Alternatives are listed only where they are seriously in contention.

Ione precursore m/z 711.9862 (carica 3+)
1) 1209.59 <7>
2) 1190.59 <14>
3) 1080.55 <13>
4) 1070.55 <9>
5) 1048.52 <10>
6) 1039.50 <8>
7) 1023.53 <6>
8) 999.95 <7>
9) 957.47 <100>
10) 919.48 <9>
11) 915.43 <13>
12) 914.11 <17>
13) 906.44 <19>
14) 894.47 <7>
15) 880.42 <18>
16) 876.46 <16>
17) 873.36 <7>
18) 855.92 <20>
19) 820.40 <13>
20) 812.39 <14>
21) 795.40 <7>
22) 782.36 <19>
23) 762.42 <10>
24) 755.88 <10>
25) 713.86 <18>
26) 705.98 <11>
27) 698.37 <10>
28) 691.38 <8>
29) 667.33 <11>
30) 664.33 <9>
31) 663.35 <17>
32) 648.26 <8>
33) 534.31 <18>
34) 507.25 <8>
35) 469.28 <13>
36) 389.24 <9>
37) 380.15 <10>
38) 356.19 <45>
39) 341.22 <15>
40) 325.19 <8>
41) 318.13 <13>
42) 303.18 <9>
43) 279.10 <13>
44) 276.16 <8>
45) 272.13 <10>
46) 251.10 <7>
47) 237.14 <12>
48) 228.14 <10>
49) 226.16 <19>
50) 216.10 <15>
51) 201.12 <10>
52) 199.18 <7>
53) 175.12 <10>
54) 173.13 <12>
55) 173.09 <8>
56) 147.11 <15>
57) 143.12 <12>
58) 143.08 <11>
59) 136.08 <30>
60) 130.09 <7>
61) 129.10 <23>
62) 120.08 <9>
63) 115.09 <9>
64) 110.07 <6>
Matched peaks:
y1 +K: 147.11
y2 +E: 276.16
y3 +L: 389.24
y5 +YD: 667.33
y6 +D: 782.36
y9 +GTV: 1039.50
y14^2+: 812.39
b2 +YD: 279.10
b3 +T: 380.15
b15^2+: 873.36
y1-18: 129.10
y1-17: 130.09
a2: 251.10
prec-18^3+: 705.98
H immonium: 110.07
F immonium: 120.08
Y immonium: 136.08
ID: YDTMHGKFDGTVDYDLEK
Chance of being right: 99%
PTMs: none
Theoretical neutral mass: 2132.9361 Da
Precursor error: +0.3 ppm
Explained intensity: 24%
Bonds covered: 9 of 17
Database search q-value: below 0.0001
Observed mass: 2132.937 Da

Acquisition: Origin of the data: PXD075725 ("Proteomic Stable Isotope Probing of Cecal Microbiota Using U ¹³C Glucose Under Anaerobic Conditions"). Experimental condition: organism: mouse cecal microbiota; treatment: 100% U-13C glucose labelling; medium: deoxygenated M9 medium with 0.3 g/L sodium thioglycolate; setting: anaerobic incubation. The peptides come from proteins digested with trypsin. Run on Orbitrap Fusion Lumos, fragmented with HCD.